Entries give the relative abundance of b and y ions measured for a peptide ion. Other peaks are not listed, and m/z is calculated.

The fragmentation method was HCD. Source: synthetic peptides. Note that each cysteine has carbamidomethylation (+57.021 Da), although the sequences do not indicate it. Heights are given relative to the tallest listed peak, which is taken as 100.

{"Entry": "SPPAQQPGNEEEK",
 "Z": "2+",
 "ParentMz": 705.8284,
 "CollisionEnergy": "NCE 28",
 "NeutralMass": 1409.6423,
 "peak_mz": [147.113, 185.092, 276.155, 282.145, 353.182, 405.198, 481.241, 529.741, 534.241, 609.299, 613.786, 648.284, 662.312, 705.305, 763.373, 802.358, 877.416, 930.416, 1006.459, 1058.475, 1129.512, 1135.501, 1226.565, 1264.544],
 "relInt": [6, 54, 8, 12, 17, 4, 23, 2, 3, 49, 79, 2, 89, 5, 1, 100, 2, 16, 3, 12, 14, 3, 91, 3],
 "label": ["y_1+", "b_2+", "y_2+", "b_3+", "b_4+", "y_3+", "b_5+", "y_9++", "y_4+", "b_6+", "y_11++", "y_5+", "y_12++", "y_6+", "b_8+", "y_7+", "b_9+", "y_8+", "b_10+", "y_9+", "y_10+", "b_11+", "y_11+", "b_12+"]}

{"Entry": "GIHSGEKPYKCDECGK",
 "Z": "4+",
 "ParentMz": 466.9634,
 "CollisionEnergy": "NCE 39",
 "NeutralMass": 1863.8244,
 "peak_mz": [147.113, 171.113, 204.134, 308.172, 364.165, 386.164, 448.684, 493.208, 530.215, 578.742, 581.268, 608.234, 642.789, 768.265, 896.360, 1059.423, 1156.476],
 "relInt": [82, 14, 65, 43, 77, 13, 33, 36, 33, 90, 18, 41, 19, 100, 46, 30, 19],
 "label": ["y_1+", "b_2+", "y_2+", "b_3+", "y_3+", "y_9+++", "y_7++", "y_4+", "y_8++", "y_9++", "b_6+", "y_5+", "y_10++", "y_6+", "y_7+", "y_8+", "y_9+"]}

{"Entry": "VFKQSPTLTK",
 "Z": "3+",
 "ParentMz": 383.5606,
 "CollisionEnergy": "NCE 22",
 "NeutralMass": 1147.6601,
 "peak_mz": [147.113, 247.144, 248.160, 280.176, 295.668, 323.692, 344.195, 361.245, 394.719, 451.769, 462.292, 503.298, 525.303, 559.345, 590.330, 646.377, 774.436],
 "relInt": [5, 6, 6, 17, 5, 2, 3, 9, 1, 38, 12, 2, 100, 19, 6, 8, 16],
 "label": ["y_1+", "b_2+", "y_2+", "y_5++", "b_5++", "y_6++", "b_6++", "y_3+", "b_7++", "y_8++", "y_4+", "b_4+", "y_9++", "y_5+", "b_5+", "y_6+", "y_7+"]}

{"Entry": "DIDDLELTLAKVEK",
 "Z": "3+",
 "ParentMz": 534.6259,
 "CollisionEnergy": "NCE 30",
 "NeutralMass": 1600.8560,
 "peak_mz": [147.113, 229.118, 276.155, 344.145, 375.224, 394.747, 451.289, 459.172, 503.319, 515.811, 572.353, 574.356, 629.866, 687.380, 788.488, 901.572, 1030.614, 1227.647],
 "relInt": [5, 15, 3, 11, 3, 2, 4, 1, 4, 7, 15, 8, 14, 100, 21, 17, 11, 2],
 "label": ["y_1+", "b_2+", "y_2+", "b_3+", "y_3+", "y_7++", "y_8++", "b_4+", "y_4+", "y_9++", "y_10++", "y_5+", "y_11++", "y_12++", "y_7+", "y_8+", "y_9+", "b_11+"]}

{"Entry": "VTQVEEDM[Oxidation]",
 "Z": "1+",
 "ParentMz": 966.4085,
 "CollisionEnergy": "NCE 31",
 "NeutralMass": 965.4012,
 "peak_mz": [166.053, 201.123, 281.080, 329.182, 428.250, 539.165, 557.293, 638.234, 686.336],
 "relInt": [49, 34, 85, 100, 66, 19, 26, 21, 19],
 "label": ["y_1+", "b_2+", "y_2+", "b_3+", "b_4+", "y_4+", "b_5+", "y_5+", "b_6+"]}